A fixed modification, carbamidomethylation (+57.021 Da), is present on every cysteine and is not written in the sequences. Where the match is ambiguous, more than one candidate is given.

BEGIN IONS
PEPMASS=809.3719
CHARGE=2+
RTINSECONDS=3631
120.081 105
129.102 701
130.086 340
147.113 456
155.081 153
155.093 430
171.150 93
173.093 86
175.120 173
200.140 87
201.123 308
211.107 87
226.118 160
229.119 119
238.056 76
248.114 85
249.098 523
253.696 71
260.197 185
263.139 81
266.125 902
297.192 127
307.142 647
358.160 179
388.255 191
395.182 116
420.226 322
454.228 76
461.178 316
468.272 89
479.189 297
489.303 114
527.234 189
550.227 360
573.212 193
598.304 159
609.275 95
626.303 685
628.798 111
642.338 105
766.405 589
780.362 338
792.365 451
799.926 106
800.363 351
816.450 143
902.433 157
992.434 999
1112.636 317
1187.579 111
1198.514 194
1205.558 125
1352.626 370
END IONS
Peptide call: HQFNVPDSASDICK
Match confidence: firm, 99%
Modifications: only the fixed ones
Precursor error: +2.4 ppm
Matched intensity: 59%
Backbone bonds with an ion: 8 of 13
Source protein: Uncharacterized protein (NEMVEDRAFT_v1g240795, A7RUJ9)
Protein's organism: Nematostella vectensis
Measured neutral mass: 1616.729 Da
Residues whose order the peaks leave open: H1-Q2, P6-D7, S8-D11
Identified fragments: immonium F (120.081), y1-H2O (129.102), y1-NH3 (130.086), y1 (147.113), internal DI-CO (201.123), internal DI (229.119), b2-H2O (248.114), b2-NH3 (249.098), b2 (266.125), y2 (307.142), b3-H2O (395.182), y3 (420.226), b4 (527.234), internal PDSASD (573.212), b5-NH3 (609.275), b5 (626.303), y7 (780.362), parent-H2O(2+) (800.363), y9 (992.434), b11 (1198.514), y11 (1205.558), y12 (1352.626)

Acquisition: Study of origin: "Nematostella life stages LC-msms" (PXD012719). Origin (species): Nematostella vectensis. The protease used was trypsin. Setup: Q Exactive, HCD.